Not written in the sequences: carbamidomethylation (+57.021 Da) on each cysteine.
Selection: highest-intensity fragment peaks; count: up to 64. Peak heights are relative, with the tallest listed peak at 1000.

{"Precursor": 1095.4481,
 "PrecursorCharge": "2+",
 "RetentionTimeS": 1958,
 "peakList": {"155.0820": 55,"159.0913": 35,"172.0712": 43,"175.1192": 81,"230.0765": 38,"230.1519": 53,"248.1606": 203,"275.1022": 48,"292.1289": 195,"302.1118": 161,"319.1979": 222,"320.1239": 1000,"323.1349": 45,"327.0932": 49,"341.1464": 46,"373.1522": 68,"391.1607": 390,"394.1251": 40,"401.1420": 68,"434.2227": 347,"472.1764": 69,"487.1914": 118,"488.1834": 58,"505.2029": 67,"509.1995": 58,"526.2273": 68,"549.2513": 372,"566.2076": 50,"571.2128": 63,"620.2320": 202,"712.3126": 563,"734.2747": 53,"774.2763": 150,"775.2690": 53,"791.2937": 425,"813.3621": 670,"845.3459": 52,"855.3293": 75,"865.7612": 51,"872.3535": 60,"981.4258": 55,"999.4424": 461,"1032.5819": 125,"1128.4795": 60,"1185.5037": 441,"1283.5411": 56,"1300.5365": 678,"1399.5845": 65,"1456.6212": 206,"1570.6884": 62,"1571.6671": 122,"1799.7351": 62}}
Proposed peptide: [+27.9949]-QYANDNGVDGEWTYDDATK
Conf.: 85%
Mods: formylation on the N-terminus; Chemical formula: C93H128N24O38; Calculated monoisotopic mass: 2188.8821 Da; Mass error: -0.2 ppm; Explained intensity: 85%; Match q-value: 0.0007; From protein: Immunoglobulin G-binding protein G (spg, P06654); Protein positions: 258-276; Species: Streptococcus sp.; Stretches of unproven order: Q1-Y2, T18-K19
Annotation: 248.1606 is y2, 319.1979 is y3, 434.2227 is y4, 549.2513 is y5, 712.3126 is y6, 813.3621 is y7, 999.4424 is y8, 1128.4795 is y9, 1185.5037 is y10, 1300.5365 is y11, 1456.6212 is y13, 1799.7351 is y16, 320.1239 is b2, 391.1607 is b3, 505.2029 is b4, 620.2320 is b5, 734.2747 is b6, 791.2937 is b7, 230.1519 is y2-H2O, 981.4258 is y8-H2O, 302.1118 is b2-H2O, 373.1522 is b3-H2O, 487.1914 is b4-H2O, 774.2763 is b7-NH3, 872.3535 is b8-H2O, 292.1289 is a2, 172.0712 is int NG, 230.0765 is int ND, 394.1251 is int YDD, 401.1420 is int NDNG, 159.0913 is imm(W)

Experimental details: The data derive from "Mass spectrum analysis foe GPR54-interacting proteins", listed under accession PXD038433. Sample organism: Mus musculus. The peptides result from digestion with trypsin. Acquisition: HCD on Q Exactive.